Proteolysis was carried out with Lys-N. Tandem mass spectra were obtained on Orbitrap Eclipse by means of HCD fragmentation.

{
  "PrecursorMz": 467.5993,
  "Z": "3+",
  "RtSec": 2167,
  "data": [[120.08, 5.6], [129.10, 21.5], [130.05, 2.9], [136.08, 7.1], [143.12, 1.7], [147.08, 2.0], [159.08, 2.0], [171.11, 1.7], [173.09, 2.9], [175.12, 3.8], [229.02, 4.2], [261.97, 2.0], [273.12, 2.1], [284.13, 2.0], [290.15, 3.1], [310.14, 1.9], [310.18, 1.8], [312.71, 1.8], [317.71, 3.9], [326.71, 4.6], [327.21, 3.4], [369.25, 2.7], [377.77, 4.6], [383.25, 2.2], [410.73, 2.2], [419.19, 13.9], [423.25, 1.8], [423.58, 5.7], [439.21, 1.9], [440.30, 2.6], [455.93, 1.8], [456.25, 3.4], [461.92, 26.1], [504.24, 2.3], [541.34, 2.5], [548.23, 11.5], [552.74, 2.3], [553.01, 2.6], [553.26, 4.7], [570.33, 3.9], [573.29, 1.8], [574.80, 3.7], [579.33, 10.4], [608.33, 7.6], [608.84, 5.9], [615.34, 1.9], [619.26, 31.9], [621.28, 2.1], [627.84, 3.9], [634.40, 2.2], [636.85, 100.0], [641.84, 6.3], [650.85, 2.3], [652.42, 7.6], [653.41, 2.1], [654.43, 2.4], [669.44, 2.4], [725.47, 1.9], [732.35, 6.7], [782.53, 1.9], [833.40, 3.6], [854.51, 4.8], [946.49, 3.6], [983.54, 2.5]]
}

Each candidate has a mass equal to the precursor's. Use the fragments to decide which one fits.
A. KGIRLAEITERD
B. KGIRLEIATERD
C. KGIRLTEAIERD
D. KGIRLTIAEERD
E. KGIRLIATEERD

(D)
The matched b and y ions number 6 for A, 6 for B, 8 for C, 12 for D and 7 for E.

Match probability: 0.99
Fragment annotation: 143.12: GI-CO internal; 171.11: GI internal; 273.12: y2-NH3; 290.15: y2; 310.14: y5++; 326.71: b6-NH3++; 327.21: GIR internal; 383.25: b7-NH3++; 419.19: y3; 461.92: p-NH3+++; 548.23: y4; 608.33: y10++; 619.26: y5; 627.84: y11-H2O++; 636.85: y11++; 652.42: b6-NH3; 669.44: b6; 732.35: y6; 782.53: b7; 833.40: y7; 946.49: y8